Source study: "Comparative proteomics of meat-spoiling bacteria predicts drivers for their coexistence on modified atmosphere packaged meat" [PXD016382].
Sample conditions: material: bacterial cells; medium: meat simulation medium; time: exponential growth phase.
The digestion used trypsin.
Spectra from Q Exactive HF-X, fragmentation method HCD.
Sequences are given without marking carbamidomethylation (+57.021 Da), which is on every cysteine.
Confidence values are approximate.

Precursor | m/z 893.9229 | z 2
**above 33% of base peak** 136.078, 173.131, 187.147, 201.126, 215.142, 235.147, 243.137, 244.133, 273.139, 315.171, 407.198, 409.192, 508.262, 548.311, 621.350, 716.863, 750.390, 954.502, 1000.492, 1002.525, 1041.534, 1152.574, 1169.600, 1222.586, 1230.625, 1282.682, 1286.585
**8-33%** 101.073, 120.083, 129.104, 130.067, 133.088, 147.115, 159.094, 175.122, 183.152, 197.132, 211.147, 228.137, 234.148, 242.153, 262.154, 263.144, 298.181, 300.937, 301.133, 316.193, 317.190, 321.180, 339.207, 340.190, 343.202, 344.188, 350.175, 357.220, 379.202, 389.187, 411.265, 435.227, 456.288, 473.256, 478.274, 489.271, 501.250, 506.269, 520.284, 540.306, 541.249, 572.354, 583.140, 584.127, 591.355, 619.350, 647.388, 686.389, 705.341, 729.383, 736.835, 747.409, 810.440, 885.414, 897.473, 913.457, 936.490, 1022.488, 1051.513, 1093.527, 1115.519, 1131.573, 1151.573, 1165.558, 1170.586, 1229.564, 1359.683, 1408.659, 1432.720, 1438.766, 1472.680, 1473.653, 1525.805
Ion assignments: imm Y 136.078, imm W 159.094, a2 173.131, y1 175.122, b2 201.126, y2 262.154, b3 315.171, y3 409.192, a4 473.256, b4 501.250, y4 508.262, b5-17 541.249, y5 621.350, y6-64 686.389, y12(2+) 736.835, y6 750.390, prec-17(2+) 885.414, y7 913.457, y8-64 936.490, y8 1000.492, y9-64 1051.513, y9 1115.519, y10-64 1165.558, y11-64 1222.586, y10 1229.564, y11 1286.585, y12 1472.680
Match: SLNWGNDSYELVM(+15.99)SR (prob. 0.99)
PTMs: oxidation on M13; Monoisotopic mass: 1785.7992 Da; Precursor mass error: +17.9 ppm; Explained intensity: 34%; Bond coverage: 13 of 14; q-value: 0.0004; Source protein: Transcriptional repressor (yerC, A0A1D2LXI4); Residues: 79-93; Neutral mass: 1785.831 Da; Stretches of unproven order: S1-L2
Likely also present: VYSGVLQSGSYVLNSSK/2 at m/z 894.47, with y1 147.115, y2 234.148, b2 263.144, y3 321.180, b3 350.175, b4 407.198, y4 435.227, b5 506.269, y5 548.311, b6 619.350, b7 747.409, y9 954.502, y10 1041.534, y11 1169.600, y12 1282.682, y14 1438.766, y15 1525.805